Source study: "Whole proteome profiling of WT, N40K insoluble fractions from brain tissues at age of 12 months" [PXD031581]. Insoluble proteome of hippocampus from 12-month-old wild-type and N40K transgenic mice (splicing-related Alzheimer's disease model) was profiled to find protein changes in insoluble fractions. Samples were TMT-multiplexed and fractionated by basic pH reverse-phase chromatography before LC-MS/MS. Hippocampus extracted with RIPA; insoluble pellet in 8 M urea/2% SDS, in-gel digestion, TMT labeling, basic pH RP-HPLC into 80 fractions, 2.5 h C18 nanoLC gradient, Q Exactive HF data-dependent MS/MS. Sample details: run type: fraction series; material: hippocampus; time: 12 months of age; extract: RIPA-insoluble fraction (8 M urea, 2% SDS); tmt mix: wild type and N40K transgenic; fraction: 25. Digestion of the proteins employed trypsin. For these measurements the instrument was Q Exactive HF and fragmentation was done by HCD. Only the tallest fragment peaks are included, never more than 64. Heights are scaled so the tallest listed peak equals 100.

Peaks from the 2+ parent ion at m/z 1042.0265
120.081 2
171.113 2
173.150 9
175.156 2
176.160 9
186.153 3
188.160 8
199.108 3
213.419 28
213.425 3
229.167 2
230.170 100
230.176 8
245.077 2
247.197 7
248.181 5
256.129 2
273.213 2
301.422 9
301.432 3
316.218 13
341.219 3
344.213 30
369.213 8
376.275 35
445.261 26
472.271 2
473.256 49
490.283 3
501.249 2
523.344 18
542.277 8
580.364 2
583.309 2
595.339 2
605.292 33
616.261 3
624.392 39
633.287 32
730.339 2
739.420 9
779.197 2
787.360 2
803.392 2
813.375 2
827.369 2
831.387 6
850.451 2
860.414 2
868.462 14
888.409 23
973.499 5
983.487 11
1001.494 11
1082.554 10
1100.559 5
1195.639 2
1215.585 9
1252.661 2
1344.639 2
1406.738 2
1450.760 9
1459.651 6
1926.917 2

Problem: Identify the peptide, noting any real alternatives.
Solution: (+229.16)-NEC(+57.02)PTGLVDEDTFK(+229.16) (firm, 99%)

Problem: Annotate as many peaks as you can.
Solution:
230.170 cleaved tag
473.256 b2
624.392 y3
376.275 y1
605.292 a3
633.287 b3
344.213 b1
445.261 a2
888.409 b6
523.344 y2
868.462 y5
316.218 a1
983.487 y6
1001.494 b7
1082.554 y7
1215.585 b9
1450.760 y11
739.420 y4
369.213 internal-PTGL
1459.651 b11
831.387 b5
973.499 a7
1100.559 b8
199.108 internal-PT
616.261 b3-NH3
803.392 a5
583.309 internal-PTGLVD
1195.639 y8
1252.661 y9
256.129 internal-PTG
813.375 b5-H2O
860.414 a6
850.451 y5-H2O
171.113 internal-GL
120.081 imm F
245.077 internal-DE
730.339 b4
1344.639 b10

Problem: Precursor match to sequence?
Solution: The calculated m/z comes out at 1042.0245, for an error of +1.9 ppm.